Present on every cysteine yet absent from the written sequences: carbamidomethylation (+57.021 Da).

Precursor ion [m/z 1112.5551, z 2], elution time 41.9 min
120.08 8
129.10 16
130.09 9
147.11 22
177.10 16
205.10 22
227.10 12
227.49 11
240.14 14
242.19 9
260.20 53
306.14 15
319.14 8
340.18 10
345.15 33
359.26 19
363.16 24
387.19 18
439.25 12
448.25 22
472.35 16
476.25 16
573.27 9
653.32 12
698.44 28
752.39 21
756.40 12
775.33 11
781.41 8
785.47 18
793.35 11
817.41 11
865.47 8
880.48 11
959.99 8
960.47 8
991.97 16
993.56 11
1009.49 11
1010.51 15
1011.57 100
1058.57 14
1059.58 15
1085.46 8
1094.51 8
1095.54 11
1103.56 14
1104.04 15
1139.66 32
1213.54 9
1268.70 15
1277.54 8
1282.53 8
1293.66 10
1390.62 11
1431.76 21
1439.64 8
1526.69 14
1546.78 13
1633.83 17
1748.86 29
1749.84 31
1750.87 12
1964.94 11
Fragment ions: 147.11 y1, 260.20 y2, 359.26 y3, 472.35 y4, 698.44 y6, 785.47 y7, 1011.57 y9, 1139.66 y10, 1268.70 y11, 1431.76 y12, 1546.78 y13, 1633.83 y14, 817.41 y14²⁺, 1748.86 y15, 959.99 y17²⁺, 1010.51 y18²⁺, 205.10 b2, 306.14 b3, 363.16 b4, 476.25 b5, 793.35 b8, 1085.46 b10, 1213.54 b11, 1439.64 b13, 1526.69 b14, 1964.94 b18, 129.10 y1-H2O, 130.09 y1-NH3, 993.56 y9-H2O, 345.15 b4-H2O, 573.27 b6-H2O, 775.33 b8-H2O, 177.10 a2, 448.25 a5, 1103.56 precursor-H2O²⁺, 1104.04 precursor-NH3²⁺, 227.10 PE internal, 340.18 PEL internal, 387.19 TGID internal, 439.25 PELV internal, 653.32 PESPEL internal, 120.08 imm(F)
Possible identities:
- GFTGIDSDYEKPESPELVLK (0.99)
Modified residues: none
Mass error: +0.4 ppm
Share of listed intensity explained: 75%
Cleavages seen: 16 of 19
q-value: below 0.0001
Precursor neutral mass: 2223.096 Da

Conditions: Taxonomy: Bos taurus. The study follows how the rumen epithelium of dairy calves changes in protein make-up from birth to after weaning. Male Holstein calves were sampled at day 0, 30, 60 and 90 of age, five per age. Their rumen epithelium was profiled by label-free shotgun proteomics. Sample details: strain: Holstein; material: rumen epithelium. The peptides come from proteins digested with trypsin. Recorded with HCD fragmentation (instrument: Q Exactive HF).